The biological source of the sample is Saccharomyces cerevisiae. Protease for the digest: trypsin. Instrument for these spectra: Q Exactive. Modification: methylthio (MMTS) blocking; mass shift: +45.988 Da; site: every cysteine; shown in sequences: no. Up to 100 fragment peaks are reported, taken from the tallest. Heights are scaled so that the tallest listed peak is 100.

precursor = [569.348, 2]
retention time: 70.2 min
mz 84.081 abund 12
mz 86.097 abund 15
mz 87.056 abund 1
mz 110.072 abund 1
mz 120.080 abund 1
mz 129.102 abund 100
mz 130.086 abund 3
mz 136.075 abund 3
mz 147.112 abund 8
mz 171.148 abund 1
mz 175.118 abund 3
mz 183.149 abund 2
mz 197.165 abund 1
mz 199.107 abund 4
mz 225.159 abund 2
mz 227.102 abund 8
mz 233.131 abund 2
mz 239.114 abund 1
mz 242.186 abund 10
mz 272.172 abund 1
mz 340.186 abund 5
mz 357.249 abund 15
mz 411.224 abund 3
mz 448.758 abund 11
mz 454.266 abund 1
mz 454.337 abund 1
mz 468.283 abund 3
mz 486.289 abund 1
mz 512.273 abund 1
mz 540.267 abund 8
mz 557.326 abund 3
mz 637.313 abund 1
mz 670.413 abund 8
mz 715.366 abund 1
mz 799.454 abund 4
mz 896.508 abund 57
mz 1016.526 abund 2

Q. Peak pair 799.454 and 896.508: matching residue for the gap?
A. Observed 97.054, residue mass 97.053, matched to proline (P).

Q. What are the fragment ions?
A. 147.11 -> y1 +K, 357.25 -> y3 +PL, 486.29 -> y4 +E, 557.33 -> y5 +A, 670.41 -> y6 +L, 799.45 -> y7 +E, 896.51 -> y8 +P, 448.76 -> y8 2+, 242.19 -> b2 +LK, 468.28 -> b4 +PE, 129.10 -> y1-H2O, 130.09 -> y1-NH3, 225.16 -> b2-NH3, 199.11 -> internal PE-CO, 227.10 -> internal PE, 340.19 -> internal PEL, 411.22 -> internal PELA, 540.27 -> internal PELAE, 84.08 -> immonium K-NH3, 86.10 -> immonium L/I

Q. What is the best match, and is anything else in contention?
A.
#1 LKPELAEPLK (prob. 0.99)

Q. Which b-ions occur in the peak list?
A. b2 and b4.